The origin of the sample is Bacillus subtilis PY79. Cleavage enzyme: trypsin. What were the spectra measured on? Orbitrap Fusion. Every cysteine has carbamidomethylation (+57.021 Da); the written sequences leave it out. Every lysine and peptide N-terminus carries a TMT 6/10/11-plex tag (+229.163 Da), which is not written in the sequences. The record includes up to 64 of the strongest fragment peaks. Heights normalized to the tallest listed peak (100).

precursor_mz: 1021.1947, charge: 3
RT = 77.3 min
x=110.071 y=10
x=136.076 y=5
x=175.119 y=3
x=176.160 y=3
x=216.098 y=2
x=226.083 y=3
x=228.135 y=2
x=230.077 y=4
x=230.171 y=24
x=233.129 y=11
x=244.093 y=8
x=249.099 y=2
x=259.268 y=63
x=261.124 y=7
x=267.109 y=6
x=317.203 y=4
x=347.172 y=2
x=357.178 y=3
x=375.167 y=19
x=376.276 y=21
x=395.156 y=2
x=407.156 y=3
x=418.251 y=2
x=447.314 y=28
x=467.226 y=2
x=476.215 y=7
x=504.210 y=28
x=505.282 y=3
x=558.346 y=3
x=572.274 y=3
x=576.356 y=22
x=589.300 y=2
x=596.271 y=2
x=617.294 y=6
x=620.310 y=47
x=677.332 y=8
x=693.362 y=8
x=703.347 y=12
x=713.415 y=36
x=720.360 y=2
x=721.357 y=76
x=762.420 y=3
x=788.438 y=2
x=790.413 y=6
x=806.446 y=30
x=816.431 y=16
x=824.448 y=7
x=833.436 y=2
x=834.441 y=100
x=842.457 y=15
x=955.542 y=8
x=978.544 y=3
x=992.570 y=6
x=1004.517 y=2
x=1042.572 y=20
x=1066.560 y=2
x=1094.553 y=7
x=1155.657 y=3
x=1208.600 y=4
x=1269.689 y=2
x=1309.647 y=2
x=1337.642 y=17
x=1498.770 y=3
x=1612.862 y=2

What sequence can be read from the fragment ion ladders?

The precursor at m/z 1021.1947, charge 3+, has a neutral mass of 3060.562 Da.

y series, C-terminal residue first, counted from water plus a proton (19.018):
y1 376.276: +357.258 = K(+229.16)
y2 447.314: +71.038 = A
y3 576.356: +129.042 = E
y4 713.415: +137.059 = H
y5 842.457: +129.042 = E
y6 955.542: +113.085 = L/I
y7 1042.572: +87.030 = S
y8 1155.657: +113.085 = L/I
y(n) 1498.770: +343.113 = an unresolved gap
How far from the last y ion to MH+? 1562.80 = an unresolved gap

Start at 1.007 (a proton) and follow the b series from the N-terminus:
b1 317.203: +316.196 = S with the terminal +229.16
b2 418.251: +101.048 = T
b3 505.282: +87.031 = S
b4 620.310: +115.028 = D
b5 721.357: +101.047 = T
b6 834.441: +113.084 = L/I
b8 1094.553: +260.112 = a gap (could be L/I + M(+15.99), or P + Y, in either order)
b9 1208.600: +114.047 = N
b10 1337.642: +129.042 = E

The complement of y 1498.770 lies 226.16 from b 1337.642: a mass that would fit L/I + L/I

The steps fix STSDTL{260.112}NE{226.16}{343.113}LSLEHEAK, where a mass stands for residues that they leave open. L is written for L/I.

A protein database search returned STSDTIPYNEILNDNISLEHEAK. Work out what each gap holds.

260.112: PY, 260.116 by calculation
226.16: IL, 226.168 by calculation
343.113: NDN, 343.113 by calculation
Its calculated mass is 3060.566 Da, and the precursor gives 3060.562.

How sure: 0.99
Peak assignments: 376.276 -> y1 | 447.314 -> y2 | 576.356 -> y3 | 713.415 -> y4 | 842.457 -> y5 | 955.542 -> y6 | 1042.572 -> y7 | 1155.657 -> y8 | 1498.770 -> y11 | 317.203 -> b1 | 418.251 -> b2 | 505.282 -> b3 | 620.310 -> b4 | 721.357 -> b5 | 834.441 -> b6 | 1094.553 -> b8 | 1208.600 -> b9 | 1337.642 -> b10 | 558.346 -> y3-18 | 824.448 -> y5-18 | 703.347 -> b5-18 | 816.431 -> b6-18 | 693.362 -> a5 | 806.446 -> a6 | 1066.560 -> a8 | 1309.647 -> a10 | 216.098 -> internal-NE-28 | 226.083 -> internal-NE-18 | 228.135 -> internal-LN | 230.077 -> internal-ND | 233.129 -> internal-PY-28 | 244.093 -> internal-NE | 249.099 -> internal-EH-18 | 261.124 -> internal-PY | 267.109 -> internal-EH | 357.178 -> internal-NEI | 375.167 -> internal-PYN | 407.156 -> internal-YNE | 467.226 -> internal-SLEH | 504.210 -> internal-PYNE | 617.294 -> internal-PYNEI | 110.071 -> H immonium | 136.076 -> Y immonium | 230.171 -> cleaved tag